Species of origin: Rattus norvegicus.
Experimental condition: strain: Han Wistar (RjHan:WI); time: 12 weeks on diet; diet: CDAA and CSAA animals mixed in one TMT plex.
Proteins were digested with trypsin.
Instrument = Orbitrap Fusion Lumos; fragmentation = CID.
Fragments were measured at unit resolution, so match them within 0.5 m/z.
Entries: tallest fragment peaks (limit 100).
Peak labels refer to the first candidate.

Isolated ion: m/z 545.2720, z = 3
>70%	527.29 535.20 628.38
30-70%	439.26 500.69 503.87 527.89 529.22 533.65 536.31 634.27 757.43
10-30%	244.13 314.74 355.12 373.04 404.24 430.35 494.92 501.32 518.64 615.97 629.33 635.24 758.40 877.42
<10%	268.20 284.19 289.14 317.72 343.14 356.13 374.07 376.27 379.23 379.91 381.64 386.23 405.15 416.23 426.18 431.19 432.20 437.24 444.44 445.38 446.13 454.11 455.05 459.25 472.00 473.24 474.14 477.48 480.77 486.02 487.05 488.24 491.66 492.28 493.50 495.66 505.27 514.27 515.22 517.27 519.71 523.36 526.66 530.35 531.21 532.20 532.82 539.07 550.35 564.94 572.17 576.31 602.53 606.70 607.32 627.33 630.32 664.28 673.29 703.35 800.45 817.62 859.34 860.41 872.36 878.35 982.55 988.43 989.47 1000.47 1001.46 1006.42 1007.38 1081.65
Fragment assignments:
289.14 → y2
404.24 → y3
535.20 → y4
634.27 → y5
381.64 → y6^2
877.42 → y7
439.26 → y7^2
1006.42 → y8
503.87 → y8^2
416.23 → b2
529.22 → b3
628.38 → b4
314.74 → b4^2
757.43 → b5
379.23 → b5^2
872.36 → b6
1000.47 → b7
500.69 → b7^2
550.35 → b8^2
615.97 → b9^2
673.29 → b10^2
517.27 → y4-18
430.35 → y7-18^2
494.92 → y8-18^2
501.32 → a3
405.15 → y3 13C
530.35 → b3 13C
536.31 → y4 13C
629.33 → b4 13C
635.24 → y5 13C
758.40 → b5 13C
878.35 → y7 13C
1001.46 → b7 13C
1007.38 → y8 13C
Peptide call: (tmt)-ADIVEN(deam)QVMDNR - 0.90; else (tmt)-ADIVENQ(deam)VMDNR - 0.05
Modifications: a TMT 6/10/11-plex tag on the N-terminus and deamidation on N6
Elemental formula: C64[13C]4H113N18[15N]O25S
Calculated mass: 1632.7980 Da
Mass error: -2.4 ppm
Stretches of unproven order: A1-D2, N11-R12